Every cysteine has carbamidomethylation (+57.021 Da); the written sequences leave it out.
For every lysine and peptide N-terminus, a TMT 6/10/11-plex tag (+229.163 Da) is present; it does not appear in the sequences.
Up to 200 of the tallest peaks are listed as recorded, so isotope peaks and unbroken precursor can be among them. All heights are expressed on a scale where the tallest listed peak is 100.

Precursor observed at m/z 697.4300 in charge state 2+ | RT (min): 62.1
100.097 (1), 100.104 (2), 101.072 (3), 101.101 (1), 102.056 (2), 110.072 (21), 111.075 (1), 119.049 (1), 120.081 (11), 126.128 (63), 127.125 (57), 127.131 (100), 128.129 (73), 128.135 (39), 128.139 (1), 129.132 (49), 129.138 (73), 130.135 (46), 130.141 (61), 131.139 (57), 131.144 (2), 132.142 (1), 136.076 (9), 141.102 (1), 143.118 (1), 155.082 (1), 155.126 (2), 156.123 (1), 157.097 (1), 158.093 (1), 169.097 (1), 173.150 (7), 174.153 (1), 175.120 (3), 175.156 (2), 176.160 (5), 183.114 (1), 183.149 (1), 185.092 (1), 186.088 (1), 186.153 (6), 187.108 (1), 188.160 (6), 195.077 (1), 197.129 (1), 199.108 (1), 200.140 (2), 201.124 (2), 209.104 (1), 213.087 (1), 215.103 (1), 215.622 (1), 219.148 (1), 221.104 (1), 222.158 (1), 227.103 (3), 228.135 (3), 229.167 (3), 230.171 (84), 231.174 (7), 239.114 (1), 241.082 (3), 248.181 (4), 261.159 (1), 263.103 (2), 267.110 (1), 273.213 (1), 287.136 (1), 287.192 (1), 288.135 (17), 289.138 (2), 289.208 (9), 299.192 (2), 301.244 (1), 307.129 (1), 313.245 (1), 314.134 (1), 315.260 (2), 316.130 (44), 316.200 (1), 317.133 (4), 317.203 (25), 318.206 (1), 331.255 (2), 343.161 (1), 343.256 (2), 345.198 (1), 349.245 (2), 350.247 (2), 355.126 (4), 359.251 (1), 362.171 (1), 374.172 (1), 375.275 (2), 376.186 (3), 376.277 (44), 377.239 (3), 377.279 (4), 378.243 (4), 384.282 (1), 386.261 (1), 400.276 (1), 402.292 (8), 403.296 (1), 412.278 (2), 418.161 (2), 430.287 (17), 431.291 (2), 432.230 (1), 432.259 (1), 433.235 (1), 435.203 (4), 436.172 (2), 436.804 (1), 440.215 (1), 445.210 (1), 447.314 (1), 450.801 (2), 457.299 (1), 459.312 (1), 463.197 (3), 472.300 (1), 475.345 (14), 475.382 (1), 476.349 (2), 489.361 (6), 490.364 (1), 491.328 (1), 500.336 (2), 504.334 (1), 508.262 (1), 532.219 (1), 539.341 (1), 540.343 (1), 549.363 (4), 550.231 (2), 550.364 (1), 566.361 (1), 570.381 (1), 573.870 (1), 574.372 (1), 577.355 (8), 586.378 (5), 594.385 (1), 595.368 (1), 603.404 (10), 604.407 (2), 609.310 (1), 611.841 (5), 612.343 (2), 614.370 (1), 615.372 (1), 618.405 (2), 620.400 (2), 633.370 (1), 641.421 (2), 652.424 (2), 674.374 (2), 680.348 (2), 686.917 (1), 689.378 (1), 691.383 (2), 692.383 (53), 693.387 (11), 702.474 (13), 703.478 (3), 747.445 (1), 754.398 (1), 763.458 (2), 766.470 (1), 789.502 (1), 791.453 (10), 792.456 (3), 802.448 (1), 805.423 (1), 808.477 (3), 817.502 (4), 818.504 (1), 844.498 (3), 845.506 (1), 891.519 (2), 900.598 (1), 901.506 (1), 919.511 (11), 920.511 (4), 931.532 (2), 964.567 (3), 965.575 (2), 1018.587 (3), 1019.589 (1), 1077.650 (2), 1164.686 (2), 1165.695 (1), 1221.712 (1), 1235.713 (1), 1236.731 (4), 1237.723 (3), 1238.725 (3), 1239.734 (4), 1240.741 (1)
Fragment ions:
- 376.277: y1+ +K
- 475.345: y2+ +V
- 603.404: y3+ +Q
- 702.474: y4+ +V
- 817.502: y5+ +D
- 964.567: y6+ +F
- 1077.650: y7+ +L
- 317.203: b1+ +S
- 430.287: b2+ +L
- 577.355: b3+ +F
- 692.383: b4+ +D
- 791.453: b5+ +V
- 919.511: b6+ +Q
- 1018.587: b7+ +V
- 359.251: y1-NH3+
- 586.378: y3-NH3+
- 412.278: b2-H2O+
- 674.374: b4-H2O+
- 901.506: b6-H2O+
- 289.208: a1+
- 402.292: a2+
- 549.363: a3+
- 763.458: a5+
- 891.519: a6+
- 187.108: internal DV-CO
- 200.140: internal VQ-CO
- 215.103: internal DV
- 228.135: internal VQ
- 261.159: internal LF
- 263.103: internal FD
- 343.161: internal DVQ
- 362.171: internal FDV
- 376.186: internal LFD
- 101.072: immonium Q
- 120.081: immonium F
- 230.171: cleaved tag
- 126.128: reporter ion
- 127.125: reporter ion
- 127.131: reporter ion
- 128.129: reporter ion
- 128.135: reporter ion
- 128.139: reporter ion
- 129.132: reporter ion
- 129.138: reporter ion
- 130.135: reporter ion
- 130.141: reporter ion
- 131.139: reporter ion
- 131.144: reporter ion
- 132.142: reporter ion M+1
- 231.174: cleaved tag M+1
- 318.206: b1+ M+1
- 377.279: y1+ M+1
- 403.296: a2+ M+1
- 431.291: b2+ M+1
- 476.349: y2+ M+1
- 550.364: a3+ M+1
- 604.407: y3+ M+1
- 693.387: b4+ M+1
- 703.478: y4+ M+1
- 792.456: b5+ M+1
- 818.504: y5+ M+1
- 920.511: b6+ M+1
- 965.575: y6+ M+1
- 1019.589: b7+ M+1
Assignment: SLFDVQVK, probability 0.99
Chemical formula: C59[13C]8H110N12[15N]2O17 | Precursor error: +5.2 ppm | Bond coverage: 7 of 7 | Precursor neutral mass: 1392.845 Da

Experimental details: The sample under study is from Mus musculus. Gastrocnemius or tibialis anterior lysed in SDC, trypsin digested, TMT 10-plex labeled, high-pH fractionated into 12 fractions; nanoLC (EASY-nLC 1000, C18, 90 min gradient) on Q Exactive HF, HCD. Experimental condition: material: skeletal muscle. Proteins were subjected to digestion with trypsin. The instrument in this experiment was Q Exactive HF.